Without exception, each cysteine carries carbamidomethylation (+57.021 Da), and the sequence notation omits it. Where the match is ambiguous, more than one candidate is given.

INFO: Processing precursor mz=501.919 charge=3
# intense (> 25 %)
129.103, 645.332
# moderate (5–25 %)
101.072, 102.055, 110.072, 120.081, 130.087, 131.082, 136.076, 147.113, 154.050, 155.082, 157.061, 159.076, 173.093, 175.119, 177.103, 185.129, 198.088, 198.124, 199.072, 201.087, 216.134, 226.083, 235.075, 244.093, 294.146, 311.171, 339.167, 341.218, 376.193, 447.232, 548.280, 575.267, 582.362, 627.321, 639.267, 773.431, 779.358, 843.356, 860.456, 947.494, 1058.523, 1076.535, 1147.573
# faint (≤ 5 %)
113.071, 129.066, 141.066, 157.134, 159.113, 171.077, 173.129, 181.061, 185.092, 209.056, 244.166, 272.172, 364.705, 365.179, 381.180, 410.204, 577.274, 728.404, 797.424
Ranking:
- ENLAESSKPTAGGSR (confidence 99%)
PTMs: none; Molecular formula: C60H102N20O25; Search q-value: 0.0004; Source protein: Centromere protein F (CENPF, P49454); Residues: 3030-3044; Taxon: Homo sapiens; Precursor neutral mass: 1502.735 Da
Fragment assignments: [(175.119, "y1"), (376.193, "y4"), (447.232, "y5"), (548.280, "y6"), (645.332, "y7"), (773.431, "y8"), (860.456, "y9"), (947.494, "y10"), (1076.535, "y11"), (1147.573, "y12"), (244.093, "b2"), (627.321, "y7-H2O"), (1058.523, "y11-H2O"), (226.083, "b2-H2O"), (339.167, "b3-H2O"), (410.204, "b4-H2O"), (102.055, "a1")]

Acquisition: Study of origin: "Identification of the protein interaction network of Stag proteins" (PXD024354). In terms of species, the sample is from Homo sapiens. Sample details: strain: HCT116 RAD21-mAID-mClover OsTIR1; material: chromatin-bound protein immunoprecipitate. The protease used was trypsin. MS used: Q Exactive. Charge deconvolution was applied to those fragments whose charge was readable.